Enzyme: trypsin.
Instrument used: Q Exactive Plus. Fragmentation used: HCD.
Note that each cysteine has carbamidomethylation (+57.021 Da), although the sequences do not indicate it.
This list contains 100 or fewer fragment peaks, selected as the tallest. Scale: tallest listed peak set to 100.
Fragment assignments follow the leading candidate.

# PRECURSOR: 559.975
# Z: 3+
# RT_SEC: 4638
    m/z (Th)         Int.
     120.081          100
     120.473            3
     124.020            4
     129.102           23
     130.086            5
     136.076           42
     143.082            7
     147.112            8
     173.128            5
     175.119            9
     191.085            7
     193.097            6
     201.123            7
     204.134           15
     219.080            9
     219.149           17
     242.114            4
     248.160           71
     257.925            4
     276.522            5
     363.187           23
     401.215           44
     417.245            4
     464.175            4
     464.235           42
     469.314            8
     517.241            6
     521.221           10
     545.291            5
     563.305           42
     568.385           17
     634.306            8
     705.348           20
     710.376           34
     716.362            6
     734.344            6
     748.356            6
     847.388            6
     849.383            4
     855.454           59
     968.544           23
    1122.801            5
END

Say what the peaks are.
120.08 F immonium
248.16 y2
855.45 b8
563.31 y5
464.24 y4
710.38 y6
968.54 b9
363.19 y3
129.10 y1-H2O
568.39 b5
147.11 y1
469.31 b4
201.12 int. VT
130.09 y1-NH3
545.29 y5-H2O
173.13 int. VT-CO

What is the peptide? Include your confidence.
KVQLVGDDLFVTN(deam)TK
Reliability: 99%

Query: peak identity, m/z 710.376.
That peak, m/z 710.376, is y6: the last 6 residues (FVTNTK), charge 1+.

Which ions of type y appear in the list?
y1, y2, y3, y4, y5 and y6.